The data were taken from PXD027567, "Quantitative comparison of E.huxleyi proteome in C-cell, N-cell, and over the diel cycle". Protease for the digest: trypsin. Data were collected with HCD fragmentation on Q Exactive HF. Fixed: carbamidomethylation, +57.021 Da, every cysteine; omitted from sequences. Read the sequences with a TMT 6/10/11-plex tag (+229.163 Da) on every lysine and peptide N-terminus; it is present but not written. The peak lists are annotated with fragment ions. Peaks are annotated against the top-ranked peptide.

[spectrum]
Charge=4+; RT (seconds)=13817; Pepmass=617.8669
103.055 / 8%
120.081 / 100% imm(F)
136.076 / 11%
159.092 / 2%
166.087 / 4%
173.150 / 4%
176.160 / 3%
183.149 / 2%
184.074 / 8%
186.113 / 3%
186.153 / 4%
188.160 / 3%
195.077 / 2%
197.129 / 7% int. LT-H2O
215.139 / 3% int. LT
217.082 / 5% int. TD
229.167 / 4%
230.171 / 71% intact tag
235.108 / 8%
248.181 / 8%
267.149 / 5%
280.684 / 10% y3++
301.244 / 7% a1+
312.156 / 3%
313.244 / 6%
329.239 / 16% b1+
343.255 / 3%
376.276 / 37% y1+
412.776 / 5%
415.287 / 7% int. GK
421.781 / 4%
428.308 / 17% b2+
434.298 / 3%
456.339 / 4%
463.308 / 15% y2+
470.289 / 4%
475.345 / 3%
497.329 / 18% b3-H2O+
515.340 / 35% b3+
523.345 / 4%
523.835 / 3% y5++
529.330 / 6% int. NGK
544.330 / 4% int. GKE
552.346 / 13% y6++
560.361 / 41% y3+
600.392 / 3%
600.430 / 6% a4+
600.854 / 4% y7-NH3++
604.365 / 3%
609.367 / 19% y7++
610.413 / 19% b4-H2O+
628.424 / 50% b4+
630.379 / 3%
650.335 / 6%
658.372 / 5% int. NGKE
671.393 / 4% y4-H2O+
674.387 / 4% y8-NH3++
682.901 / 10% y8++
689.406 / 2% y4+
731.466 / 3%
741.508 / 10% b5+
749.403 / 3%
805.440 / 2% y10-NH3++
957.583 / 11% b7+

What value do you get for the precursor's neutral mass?
By the relation M = (m/z − 1.00728) × 4, M is 2467.438 Da.

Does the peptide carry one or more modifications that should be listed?
None.

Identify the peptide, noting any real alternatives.
VVSLLTDFFNGKEPSK (high)

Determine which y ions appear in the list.
y1, y2, y3, y4, y5, y6, y7 and y8.